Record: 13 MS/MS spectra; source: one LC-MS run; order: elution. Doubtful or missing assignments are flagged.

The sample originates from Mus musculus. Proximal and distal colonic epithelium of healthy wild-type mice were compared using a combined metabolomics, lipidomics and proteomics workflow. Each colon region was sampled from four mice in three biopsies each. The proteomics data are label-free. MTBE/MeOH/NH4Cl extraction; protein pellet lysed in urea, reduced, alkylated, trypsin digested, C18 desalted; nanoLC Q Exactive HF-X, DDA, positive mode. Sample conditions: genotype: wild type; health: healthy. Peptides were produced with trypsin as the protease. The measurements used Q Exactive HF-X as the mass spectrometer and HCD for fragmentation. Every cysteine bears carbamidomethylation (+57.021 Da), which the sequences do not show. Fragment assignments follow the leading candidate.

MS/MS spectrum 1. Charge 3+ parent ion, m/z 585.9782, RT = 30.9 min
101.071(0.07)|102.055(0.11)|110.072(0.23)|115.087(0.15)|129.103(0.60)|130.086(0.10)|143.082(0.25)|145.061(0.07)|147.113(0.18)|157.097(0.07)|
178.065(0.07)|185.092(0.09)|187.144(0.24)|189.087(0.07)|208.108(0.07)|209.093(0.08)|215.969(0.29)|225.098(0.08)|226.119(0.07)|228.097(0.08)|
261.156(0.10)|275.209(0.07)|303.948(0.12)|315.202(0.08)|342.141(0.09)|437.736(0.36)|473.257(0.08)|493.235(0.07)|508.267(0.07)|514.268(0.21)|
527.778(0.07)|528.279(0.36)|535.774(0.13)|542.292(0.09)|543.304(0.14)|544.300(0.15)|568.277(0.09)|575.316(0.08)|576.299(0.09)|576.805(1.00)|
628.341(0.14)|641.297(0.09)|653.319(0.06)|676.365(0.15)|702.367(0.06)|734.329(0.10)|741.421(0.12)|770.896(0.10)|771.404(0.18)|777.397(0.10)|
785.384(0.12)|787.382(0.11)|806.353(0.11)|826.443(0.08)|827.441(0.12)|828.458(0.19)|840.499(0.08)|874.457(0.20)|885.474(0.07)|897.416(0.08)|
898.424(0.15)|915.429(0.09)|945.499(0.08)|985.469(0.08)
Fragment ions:
101.071: immonium Q
102.055: immonium E
110.072: immonium H
129.103: y1-H2O
130.086: y1-NH3
147.113: y1
187.144: a2
275.209: y2
514.268: y13^3
628.341: y5
702.367: y12^2
741.421: y6
770.896: y13^2
771.404: y13^2 M+1
787.382: b7
827.441: y14^2
840.499: y7
897.416: b8-H2O
898.424: b8-H2O M+1
915.429: b8
Match: TIHSYQGQVISHEKK via the M+1 peak
Estimated probability: 99%

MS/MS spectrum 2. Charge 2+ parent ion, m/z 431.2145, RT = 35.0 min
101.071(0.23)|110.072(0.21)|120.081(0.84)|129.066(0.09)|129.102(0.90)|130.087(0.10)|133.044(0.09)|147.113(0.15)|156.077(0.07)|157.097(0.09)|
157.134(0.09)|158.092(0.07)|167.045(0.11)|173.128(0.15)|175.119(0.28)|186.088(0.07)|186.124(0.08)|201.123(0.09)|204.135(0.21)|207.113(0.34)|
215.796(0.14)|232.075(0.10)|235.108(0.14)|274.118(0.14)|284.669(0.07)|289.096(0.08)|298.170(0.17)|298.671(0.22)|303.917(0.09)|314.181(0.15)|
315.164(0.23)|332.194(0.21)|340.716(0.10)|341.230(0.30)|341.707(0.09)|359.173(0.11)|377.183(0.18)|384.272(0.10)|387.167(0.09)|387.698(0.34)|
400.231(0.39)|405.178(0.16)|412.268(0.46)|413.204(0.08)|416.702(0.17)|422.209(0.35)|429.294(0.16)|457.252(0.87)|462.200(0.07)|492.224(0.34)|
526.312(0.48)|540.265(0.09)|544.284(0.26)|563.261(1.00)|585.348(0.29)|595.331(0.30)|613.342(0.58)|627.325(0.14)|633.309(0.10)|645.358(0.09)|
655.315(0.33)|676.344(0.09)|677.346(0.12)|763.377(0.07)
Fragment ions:
120.081: immonium F
158.092: y1-NH3
175.119: y1
207.113: a2
235.108: b2
377.183: a4
387.167: b4-H2O
387.698: y8^2
400.231: y4
405.178: b4
422.209: prec-H2O^2
457.252: y5
462.200: b5
544.284: y6
627.325: y7
Match: SFT[-18.0106]SGPGAR
Estimated probability: 90%

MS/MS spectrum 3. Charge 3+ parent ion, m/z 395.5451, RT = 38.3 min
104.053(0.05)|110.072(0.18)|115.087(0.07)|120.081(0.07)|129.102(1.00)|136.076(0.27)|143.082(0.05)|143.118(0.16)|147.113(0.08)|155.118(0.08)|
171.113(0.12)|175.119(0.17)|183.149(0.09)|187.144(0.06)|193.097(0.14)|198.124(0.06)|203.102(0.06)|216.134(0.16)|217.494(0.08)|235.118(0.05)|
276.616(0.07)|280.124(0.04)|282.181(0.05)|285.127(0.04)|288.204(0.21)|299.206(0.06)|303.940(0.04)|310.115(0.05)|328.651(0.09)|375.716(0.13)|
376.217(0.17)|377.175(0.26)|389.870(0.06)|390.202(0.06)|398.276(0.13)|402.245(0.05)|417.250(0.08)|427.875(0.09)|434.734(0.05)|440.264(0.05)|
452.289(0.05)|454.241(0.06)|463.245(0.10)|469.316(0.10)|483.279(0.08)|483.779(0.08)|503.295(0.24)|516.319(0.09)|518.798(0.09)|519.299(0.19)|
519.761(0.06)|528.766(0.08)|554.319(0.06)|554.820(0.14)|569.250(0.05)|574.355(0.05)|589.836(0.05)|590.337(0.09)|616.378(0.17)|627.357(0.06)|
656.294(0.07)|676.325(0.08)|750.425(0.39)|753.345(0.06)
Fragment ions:
104.053: immonium M
110.072: immonium H
175.119: y1
276.616: b5-NH3^2
285.127: b5^2
288.204: y2
310.115: int(GN[+0.9840]H)
389.870: prec-NH3^3
390.202: prec-NH3^3 M+1
402.245: y3
434.734: y7^2
454.241: y8-H2O^2
463.245: y8^2
503.295: y4
519.761: y9-H2O^2
528.766: y9^2
569.250: b5
616.378: y5
Match: KMGN[+0.9840]HLTNLR
Estimated probability: 95%

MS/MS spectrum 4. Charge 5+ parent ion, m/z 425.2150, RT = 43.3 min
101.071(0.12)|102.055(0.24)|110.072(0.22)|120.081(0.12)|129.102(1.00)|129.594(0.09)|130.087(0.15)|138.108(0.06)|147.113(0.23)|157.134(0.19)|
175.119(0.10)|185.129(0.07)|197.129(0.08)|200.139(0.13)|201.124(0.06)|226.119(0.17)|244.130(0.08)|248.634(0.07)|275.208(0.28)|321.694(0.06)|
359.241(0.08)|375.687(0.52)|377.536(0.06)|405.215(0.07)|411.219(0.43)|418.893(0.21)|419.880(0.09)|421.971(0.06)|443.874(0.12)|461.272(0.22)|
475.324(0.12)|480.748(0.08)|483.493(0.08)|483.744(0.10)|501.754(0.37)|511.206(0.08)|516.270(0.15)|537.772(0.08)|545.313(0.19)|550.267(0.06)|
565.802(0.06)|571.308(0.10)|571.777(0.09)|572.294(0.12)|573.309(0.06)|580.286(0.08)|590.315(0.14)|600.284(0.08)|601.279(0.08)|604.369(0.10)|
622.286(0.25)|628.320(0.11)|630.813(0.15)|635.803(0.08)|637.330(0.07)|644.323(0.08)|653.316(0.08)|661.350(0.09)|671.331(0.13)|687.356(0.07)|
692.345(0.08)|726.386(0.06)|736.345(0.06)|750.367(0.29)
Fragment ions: no assignments
Match: unknown

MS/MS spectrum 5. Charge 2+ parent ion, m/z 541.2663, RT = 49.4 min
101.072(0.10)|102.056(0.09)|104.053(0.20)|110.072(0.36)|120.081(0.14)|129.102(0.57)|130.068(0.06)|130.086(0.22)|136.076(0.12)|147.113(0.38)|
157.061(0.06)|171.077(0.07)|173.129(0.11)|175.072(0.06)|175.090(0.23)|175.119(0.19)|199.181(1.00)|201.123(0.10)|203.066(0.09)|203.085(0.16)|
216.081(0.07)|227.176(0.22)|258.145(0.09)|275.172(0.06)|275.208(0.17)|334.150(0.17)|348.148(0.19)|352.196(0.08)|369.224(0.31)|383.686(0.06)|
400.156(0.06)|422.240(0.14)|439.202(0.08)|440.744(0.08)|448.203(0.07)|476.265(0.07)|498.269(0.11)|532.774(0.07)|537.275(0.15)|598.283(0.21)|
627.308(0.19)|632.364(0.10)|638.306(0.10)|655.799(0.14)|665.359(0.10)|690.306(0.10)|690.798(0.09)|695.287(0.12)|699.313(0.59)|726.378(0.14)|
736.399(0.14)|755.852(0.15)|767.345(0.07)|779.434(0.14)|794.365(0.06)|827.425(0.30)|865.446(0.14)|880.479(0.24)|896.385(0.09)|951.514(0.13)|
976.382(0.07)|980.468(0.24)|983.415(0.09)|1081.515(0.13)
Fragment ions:
101.072: immonium Q
102.056: immonium E
120.081: immonium F
129.102: y1-H2O
130.086: y1-NH3
147.113: y1
258.145: y2-NH3
275.172: y2
422.240: y3
665.359: y5
736.399: y6
865.446: y7
980.468: y8
1081.515: prec
Match: TDEAKDFQK
Estimated probability: 90%

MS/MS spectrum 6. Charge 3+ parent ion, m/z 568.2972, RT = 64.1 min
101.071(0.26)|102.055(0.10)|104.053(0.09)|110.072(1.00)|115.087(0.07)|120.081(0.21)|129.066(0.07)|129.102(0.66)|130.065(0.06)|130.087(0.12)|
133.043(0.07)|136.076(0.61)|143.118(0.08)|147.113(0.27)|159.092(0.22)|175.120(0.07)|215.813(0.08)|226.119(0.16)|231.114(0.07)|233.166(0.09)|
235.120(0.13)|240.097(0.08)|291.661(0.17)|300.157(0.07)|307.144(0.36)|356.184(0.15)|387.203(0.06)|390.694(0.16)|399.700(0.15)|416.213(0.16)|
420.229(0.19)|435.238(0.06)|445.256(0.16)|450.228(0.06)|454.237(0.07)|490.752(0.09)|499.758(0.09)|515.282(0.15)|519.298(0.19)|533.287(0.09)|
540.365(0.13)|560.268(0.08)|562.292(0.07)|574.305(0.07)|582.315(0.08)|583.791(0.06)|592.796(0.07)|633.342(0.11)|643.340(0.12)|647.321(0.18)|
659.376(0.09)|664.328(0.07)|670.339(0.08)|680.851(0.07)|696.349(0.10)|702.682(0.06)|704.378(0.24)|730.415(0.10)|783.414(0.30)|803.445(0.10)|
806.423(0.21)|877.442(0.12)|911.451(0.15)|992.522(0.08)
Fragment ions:
102.055: immonium E
110.072: immonium H
129.102: y1-H2O
130.087: y1-NH3
133.043: immonium C(cam)
147.113: y1
159.092: immonium W
235.120: b2
291.661: b5^2
307.144: y2
356.184: b6^2
387.203: int(VTW)
390.694: b7-H2O^2
399.700: b7^2
420.229: y3
445.256: b4
490.752: b9-H2O^2
499.758: b9^2
519.298: y4
562.292: prec-H2O^3
582.315: b5
583.791: b10-H2O^2
592.796: b10^2
783.414: y13^2
806.423: y6
992.522: y8
Match: HPPLHESVTWVICK
Estimated probability: 99%

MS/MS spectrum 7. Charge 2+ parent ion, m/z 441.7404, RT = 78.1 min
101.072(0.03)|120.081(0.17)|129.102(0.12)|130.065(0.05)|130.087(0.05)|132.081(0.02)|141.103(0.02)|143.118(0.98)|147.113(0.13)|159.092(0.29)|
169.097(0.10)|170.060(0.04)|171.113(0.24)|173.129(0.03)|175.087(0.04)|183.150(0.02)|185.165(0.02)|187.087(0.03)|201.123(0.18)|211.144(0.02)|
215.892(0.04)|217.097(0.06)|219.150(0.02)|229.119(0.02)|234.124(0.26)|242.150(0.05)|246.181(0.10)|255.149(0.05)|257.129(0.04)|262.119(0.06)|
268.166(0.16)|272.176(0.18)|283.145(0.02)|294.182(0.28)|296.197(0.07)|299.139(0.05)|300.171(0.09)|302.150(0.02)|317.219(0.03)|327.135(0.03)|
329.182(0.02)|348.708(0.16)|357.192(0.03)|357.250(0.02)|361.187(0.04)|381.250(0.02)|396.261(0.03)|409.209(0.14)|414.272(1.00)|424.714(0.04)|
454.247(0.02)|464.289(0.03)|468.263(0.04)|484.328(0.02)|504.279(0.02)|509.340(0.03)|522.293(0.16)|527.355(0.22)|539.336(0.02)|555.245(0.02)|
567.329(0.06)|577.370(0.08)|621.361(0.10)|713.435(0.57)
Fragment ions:
120.081: immonium F
129.102: y1-H2O
130.087: y1-NH3
147.113: y1
234.124: a2
262.119: b2
294.182: y2
361.187: b3
409.209: y3
504.279: y4-H2O
522.293: y4
621.361: y5
Match: NFVIN[+0.9840]FK
Estimated probability: 99%

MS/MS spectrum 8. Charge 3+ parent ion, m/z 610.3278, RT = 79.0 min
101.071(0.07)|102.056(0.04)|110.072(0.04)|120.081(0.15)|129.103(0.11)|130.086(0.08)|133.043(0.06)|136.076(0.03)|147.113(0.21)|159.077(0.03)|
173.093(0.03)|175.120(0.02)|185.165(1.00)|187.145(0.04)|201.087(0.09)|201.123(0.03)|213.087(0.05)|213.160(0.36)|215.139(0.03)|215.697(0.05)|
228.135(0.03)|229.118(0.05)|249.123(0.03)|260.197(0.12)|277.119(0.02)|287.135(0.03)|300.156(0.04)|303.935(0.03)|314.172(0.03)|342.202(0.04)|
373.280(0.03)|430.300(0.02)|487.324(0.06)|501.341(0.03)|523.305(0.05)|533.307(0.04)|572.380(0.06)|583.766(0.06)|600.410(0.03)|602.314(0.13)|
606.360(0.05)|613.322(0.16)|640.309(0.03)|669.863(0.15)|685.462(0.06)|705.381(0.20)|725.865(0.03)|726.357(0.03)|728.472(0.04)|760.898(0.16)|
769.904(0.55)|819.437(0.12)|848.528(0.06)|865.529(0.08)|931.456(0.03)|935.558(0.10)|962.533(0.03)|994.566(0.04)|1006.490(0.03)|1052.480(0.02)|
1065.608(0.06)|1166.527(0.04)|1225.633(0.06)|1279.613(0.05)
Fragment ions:
101.071: immonium Q
129.103: y1-H2O
130.086: y1-NH3
136.076: immonium Y
147.113: y1
187.145: y3^2
260.197: y2
373.280: y3
430.300: y4
501.341: y5
523.305: y10-H2O^2
572.380: y6
685.462: y7
848.528: y8
935.558: y9
Match: M[+15.9949]GSWKTGQSYLAAGLLK via the M+2 peak
Estimated probability: 90%

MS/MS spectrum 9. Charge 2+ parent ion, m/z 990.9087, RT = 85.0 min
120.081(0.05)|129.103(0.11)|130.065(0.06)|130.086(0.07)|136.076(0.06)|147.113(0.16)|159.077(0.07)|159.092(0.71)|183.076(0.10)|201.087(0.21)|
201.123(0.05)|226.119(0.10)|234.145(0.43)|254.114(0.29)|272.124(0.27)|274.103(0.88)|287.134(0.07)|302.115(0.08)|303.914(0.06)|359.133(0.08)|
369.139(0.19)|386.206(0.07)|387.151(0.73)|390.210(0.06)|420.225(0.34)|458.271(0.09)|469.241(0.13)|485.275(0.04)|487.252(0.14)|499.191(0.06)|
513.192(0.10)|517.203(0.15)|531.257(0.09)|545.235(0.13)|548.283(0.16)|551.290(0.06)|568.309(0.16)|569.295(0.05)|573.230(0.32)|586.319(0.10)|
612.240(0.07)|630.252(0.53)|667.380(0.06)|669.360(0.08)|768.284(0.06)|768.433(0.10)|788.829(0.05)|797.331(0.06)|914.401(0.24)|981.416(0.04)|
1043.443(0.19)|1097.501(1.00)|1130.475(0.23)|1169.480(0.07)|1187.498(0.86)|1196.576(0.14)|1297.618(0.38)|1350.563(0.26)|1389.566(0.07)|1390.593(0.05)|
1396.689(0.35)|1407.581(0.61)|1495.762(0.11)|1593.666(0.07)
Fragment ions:
136.076: immonium Y
183.076: b2-H2O
201.087: b2
254.114: b3-H2O
272.124: b3
369.139: b4-H2O
387.151: b4
788.829: y12-NH3^2
797.331: y12^2
981.416: prec-H2O^2
1593.666: y12
Match: EAADGYQRCM[+15.9949]MAQYNR via the M+1 peak
Estimated probability: 20%
Could also be: EAADGYQRCMM[+15.9949]AQYNR via the M+1 peak 20%; something unlisted 60%

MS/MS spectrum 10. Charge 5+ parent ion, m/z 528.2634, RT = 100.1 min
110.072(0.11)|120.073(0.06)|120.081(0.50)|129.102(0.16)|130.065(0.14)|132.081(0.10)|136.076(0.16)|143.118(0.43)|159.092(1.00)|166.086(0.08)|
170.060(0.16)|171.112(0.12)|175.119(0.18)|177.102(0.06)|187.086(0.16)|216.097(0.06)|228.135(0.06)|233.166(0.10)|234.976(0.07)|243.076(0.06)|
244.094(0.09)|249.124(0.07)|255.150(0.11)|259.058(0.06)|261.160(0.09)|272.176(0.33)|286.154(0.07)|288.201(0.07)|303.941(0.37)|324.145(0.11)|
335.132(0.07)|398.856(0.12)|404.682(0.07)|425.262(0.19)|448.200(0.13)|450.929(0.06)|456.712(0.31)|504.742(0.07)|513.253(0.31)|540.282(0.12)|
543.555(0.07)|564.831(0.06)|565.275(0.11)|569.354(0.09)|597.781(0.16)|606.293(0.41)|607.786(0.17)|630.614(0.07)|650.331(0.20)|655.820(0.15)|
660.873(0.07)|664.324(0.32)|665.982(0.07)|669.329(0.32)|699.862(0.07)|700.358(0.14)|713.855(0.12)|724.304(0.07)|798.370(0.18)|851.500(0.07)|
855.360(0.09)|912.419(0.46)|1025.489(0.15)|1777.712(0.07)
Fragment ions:
110.072: immonium H
120.081: immonium F
143.118: a2
159.092: immonium W
171.112: b2
175.119: y1
216.097: int(NE-CO)
228.135: int(IN)
233.166: int(FL-CO)
244.094: int(NE)
249.124: int(TF)
261.160: int(FL)
286.154: int(VW)
288.201: y2
324.145: int(WH)
425.262: y3
448.200: y7-NH3^2
456.712: y7^2
504.742: y8-NH3^2
513.253: y8^2
540.282: y4
597.781: y9-NH3^2
606.293: y9^2
607.786: b10^2
655.820: y10^2
664.324: b11^2
669.329: y5
713.855: b12^2
724.304: b6
798.370: y6
912.419: y7
1025.489: y8
Match: GIWHN[+0.9840]DNKTFLVWINEEDHLR
Estimated probability: 90%

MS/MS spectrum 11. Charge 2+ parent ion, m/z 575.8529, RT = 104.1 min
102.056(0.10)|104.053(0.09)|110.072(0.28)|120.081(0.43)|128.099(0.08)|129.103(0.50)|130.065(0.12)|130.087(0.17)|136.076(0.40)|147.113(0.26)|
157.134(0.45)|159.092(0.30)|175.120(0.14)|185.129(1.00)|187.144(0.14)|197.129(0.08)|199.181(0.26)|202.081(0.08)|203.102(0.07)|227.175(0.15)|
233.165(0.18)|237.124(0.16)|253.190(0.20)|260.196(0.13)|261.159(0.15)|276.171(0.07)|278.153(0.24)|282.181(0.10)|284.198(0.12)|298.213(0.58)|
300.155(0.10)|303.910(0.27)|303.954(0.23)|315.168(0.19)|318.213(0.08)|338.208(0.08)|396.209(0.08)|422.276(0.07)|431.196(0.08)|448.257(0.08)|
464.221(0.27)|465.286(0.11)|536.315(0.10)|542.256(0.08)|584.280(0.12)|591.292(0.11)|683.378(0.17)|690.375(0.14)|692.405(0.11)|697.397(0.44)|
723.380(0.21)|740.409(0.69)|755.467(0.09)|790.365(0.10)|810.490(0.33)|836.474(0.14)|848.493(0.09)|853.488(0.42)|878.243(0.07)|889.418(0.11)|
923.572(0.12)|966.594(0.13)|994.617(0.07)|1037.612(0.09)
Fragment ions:
120.081: immonium F
129.103: y1-H2O
130.087: y1-NH3
147.113: y1
157.134: a2
185.129: b2
199.181: int(IL-CO)
227.175: int(IL)
284.198: int(ILG)
298.213: b3
318.213: y2
448.257: y3-NH3
465.286: y3
536.315: y4
683.378: y5
723.380: y6-NH3
740.409: y6
836.474: y7-NH3
853.488: y7
1037.612: y9
Match: IAILGFAFK[+43.0058]K
Estimated probability: 90%

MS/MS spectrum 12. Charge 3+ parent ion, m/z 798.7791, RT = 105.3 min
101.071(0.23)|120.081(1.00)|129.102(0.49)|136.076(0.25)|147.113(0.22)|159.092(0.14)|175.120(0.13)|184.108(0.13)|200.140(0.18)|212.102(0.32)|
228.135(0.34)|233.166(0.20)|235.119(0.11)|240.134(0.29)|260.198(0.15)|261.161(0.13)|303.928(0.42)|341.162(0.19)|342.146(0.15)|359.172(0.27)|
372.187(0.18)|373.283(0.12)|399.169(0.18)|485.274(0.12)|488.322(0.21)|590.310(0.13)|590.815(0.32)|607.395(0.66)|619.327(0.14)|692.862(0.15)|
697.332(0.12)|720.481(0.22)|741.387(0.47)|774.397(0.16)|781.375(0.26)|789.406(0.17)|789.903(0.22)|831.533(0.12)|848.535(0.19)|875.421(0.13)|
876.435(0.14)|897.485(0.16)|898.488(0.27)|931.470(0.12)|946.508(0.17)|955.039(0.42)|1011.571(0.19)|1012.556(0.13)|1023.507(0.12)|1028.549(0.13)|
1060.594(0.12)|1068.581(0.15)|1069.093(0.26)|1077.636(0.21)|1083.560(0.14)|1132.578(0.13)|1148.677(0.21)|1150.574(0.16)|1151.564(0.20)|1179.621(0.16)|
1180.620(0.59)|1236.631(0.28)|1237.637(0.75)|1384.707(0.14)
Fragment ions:
101.071: immonium Q
120.081: immonium F
129.102: y1-H2O
147.113: y1
240.134: b3-H2O
260.198: y2
372.187: b4
373.283: y3
485.274: b5
607.395: y5
720.481: y6
848.535: y7
875.421: b8
946.508: y16-NH3^2
955.039: y16^2
1011.571: y17^2
1060.594: y9-NH3
1068.581: y18^2
1077.636: y9
1132.578: b10
1148.677: y10
Match: GSLNINEFKELATQQLPHLLK via the M+1 peak
Estimated probability: 99%

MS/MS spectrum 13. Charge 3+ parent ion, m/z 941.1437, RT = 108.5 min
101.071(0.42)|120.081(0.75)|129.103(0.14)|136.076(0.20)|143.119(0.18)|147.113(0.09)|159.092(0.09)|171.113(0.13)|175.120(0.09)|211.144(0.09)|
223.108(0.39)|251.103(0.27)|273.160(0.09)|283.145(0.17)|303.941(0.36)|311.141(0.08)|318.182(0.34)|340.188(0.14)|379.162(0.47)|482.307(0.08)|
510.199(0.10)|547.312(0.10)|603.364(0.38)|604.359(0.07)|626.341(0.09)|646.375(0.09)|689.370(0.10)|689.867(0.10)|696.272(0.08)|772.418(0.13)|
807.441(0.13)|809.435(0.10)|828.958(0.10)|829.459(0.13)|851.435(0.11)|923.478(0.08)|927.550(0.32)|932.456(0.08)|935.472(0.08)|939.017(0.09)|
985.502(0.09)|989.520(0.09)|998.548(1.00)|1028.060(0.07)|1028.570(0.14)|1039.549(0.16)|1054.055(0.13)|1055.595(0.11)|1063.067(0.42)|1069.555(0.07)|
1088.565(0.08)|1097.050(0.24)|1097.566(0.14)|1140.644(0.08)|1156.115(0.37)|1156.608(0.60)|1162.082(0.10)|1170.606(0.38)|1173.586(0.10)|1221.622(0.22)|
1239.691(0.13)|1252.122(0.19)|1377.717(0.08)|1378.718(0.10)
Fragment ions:
101.071: immonium Q
120.081: immonium F
136.076: immonium Y
159.092: immonium W
175.120: y1
211.144: int(PL)
223.108: a2
251.103: b2
340.188: int(EPL)
379.162: b3
510.199: b4
603.364: y5
696.272: b5
772.418: y14^2
828.958: y15^2
829.459: y15^2 M+1
927.550: y8
998.548: y18^2
1054.055: y19-H2O^2
1055.595: y9
1063.067: y19^2
1156.115: y20^2
1156.608: y20^2 M+1
1170.606: y10
1221.622: y21^2
Match: SYQMWEPLELTSGKDQPQVPAIFR via the M+1 peak
Estimated probability: 99%